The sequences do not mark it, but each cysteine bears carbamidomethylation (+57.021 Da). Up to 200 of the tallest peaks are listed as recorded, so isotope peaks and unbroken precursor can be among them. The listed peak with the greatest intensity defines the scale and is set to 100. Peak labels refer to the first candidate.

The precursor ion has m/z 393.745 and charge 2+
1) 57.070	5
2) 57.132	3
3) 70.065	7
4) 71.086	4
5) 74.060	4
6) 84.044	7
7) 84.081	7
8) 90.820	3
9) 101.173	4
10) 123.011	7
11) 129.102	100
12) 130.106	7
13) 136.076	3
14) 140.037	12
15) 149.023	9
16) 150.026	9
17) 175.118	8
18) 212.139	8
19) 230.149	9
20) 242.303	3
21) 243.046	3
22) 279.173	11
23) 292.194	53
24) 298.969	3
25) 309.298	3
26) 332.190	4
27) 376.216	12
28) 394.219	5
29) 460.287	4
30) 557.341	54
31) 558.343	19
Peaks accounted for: 557.341 -> y5, 558.343 -> y5 13C, 279.173 -> y5++, 230.149 -> b2, 212.139 -> b2-H2O, 175.118 -> y1, 84.081 -> Imm-K-NH3, 70.065 -> Imm-P, 460.287 -> y4, 74.060 -> a1
ID: TKPTALR (confidence 60%)

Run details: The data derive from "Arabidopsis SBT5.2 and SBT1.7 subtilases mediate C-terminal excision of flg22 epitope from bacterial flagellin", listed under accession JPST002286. Apoplastic fluid or o-chlorophenol-extracted culture medium proteins (or gel pieces) reduced with TCEP, alkylated, Lys-C/trypsin digested, C18 desalted; flagellin digests extracted without trypsin. Nano-LC C18, Q Exactive DDA, HCD top10. Sample details: organism: Arabidopsis thaliana; strain: Columbia; material: native 2D gel piece of submerged culture medium; genotype: wild type; medium: B5 liquid medium with 1% sucrose; extract: in-gel Lys-C/trypsin digest. The proteins were cleaved with trypsin. MS instrument: Q Exactive | fragmentation: HCD.